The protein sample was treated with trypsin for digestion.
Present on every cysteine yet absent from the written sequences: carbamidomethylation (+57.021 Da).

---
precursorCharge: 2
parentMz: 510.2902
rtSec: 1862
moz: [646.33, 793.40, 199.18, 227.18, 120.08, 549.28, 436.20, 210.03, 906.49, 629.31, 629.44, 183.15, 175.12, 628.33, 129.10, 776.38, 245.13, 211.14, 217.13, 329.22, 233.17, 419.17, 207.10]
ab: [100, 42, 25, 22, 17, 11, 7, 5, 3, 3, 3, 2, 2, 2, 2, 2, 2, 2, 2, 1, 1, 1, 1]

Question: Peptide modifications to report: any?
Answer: No, nothing to report.

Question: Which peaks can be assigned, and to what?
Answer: {"120.08": "immonium F", "175.12": "y1", "183.15": "PL-CO internal", "199.18": "a2", "211.14": "PL internal", "217.13": "FP-CO internal", "227.18": "b2", "245.13": "FP internal", "419.17": "y3-NH3", "436.20": "y3", "549.28": "y4", "628.33": "y5-H2O", "629.31": "y5-NH3", "646.33": "y5", "776.38": "y6-NH3", "793.40": "y6", "906.49": "y7"}

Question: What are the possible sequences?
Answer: LLFPLTCR, firm

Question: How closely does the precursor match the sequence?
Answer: Calculated m/z 510.2890 implies an error of +2.4 ppm.

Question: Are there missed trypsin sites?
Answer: No site was missed.